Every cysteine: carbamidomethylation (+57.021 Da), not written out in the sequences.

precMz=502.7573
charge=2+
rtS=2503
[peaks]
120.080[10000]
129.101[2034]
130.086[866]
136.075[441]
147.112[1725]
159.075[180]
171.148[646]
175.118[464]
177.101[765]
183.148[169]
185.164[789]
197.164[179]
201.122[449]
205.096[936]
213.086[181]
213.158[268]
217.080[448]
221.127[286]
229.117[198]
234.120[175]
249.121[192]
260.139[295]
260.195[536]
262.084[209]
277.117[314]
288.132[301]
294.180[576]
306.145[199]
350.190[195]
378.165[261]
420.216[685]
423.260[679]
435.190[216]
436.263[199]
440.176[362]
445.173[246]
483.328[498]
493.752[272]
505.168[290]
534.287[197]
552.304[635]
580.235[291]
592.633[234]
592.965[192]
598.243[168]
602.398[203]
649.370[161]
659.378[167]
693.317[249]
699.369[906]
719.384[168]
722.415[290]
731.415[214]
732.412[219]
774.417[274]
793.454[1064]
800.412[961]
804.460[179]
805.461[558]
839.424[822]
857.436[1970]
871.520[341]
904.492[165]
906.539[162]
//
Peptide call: FGTFEYLK
Estimated confidence: 99%
PTMs: none | Molecular formula: C50H69N9O13 | Theoretical neutral mass: 1003.5015 Da | Mass error: -1.4 ppm | Intensity explained: 69% | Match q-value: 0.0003 | Order not shown by the fragments: none
Fragment matches: imm F = 120.080, y1-H2O = 129.101, y7 = 857.436, y1 = 147.112, y6 = 800.412, b2 = 205.096, y5 = 699.369, y1-NH3 = 130.086, y7-H2O = 839.424, a2 = 177.101, y7-H2O^2 = 420.216, y3 = 423.260, y4 = 552.304, y2 = 260.195, imm Y = 136.075, int FEY = 440.176, int FE = 277.117, b3-H2O = 288.132, int TF-CO = 221.127, parent-H2O^2 = 493.752, int TFE = 378.165, b3 = 306.145, y4-H2O = 534.287, y5^2 = 350.190, int TF = 249.121, int GT = 159.075

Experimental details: Species of origin: Caenorhabditis elegans. Conditions of this sample: material: embryos; treatment: heat stress (26 °C); extract: GFP-Trap immunoprecipitation. Digest: trypsin. The spectra come from Orbitrap Exploris 480, and fragmentation was by HCD.